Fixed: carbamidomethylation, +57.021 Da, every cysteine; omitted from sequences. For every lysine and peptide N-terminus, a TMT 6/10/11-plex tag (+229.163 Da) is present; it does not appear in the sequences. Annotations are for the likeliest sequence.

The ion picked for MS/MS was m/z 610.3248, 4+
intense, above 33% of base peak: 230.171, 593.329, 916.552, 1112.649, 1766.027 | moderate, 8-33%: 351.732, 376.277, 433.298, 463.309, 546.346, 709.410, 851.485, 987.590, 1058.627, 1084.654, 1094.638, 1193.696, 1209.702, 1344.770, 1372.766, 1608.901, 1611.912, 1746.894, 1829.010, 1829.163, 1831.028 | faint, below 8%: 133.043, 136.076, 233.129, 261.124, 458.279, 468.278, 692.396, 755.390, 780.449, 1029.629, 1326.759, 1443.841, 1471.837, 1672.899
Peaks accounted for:
376.277 y1 +K
433.298 y2 +G
593.329 y3 +C
692.396 y4 +V
468.278 b2 +TH
755.390 b5 +TGE
1112.649 b6 +K
1209.702 b7 +P
1372.766 b8 +Y
1471.837 b9 +V
1746.894 b11 +CD
1094.638 b6-18
1084.654 a6
1344.770 a8
1443.841 a9
133.043 C(cam) immonium
136.076 Y immonium
230.171 tag ion
Top hit: THTGEKPYVCDVCGK
Reliability: 99%
Runners-up: none close
Mods: only the fixed ones
Elemental formula: C97[13C]12H175N24[15N]3O31S2
Precursor mass error: -0.1 ppm
Share of listed intensity explained: 41%
Backbone bonds with an ion: 10 of 14
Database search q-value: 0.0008
Protein: Endothelial zinc finger protein induced by tumor necrosis factor alpha (ZNF71, Q9NQZ8)
Residues: 207-221
Organism: Homo sapiens
Order not shown by the fragments: T1-H2, T3-E5, C10-D11

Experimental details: The sample originates from Homo sapiens. Cleaved with trypsin. Analysis was carried out on Q Exactive HF-X. These are deconvoluted peaks, so an ion of higher charge, the precursor included, can appear at its 1+ m/z.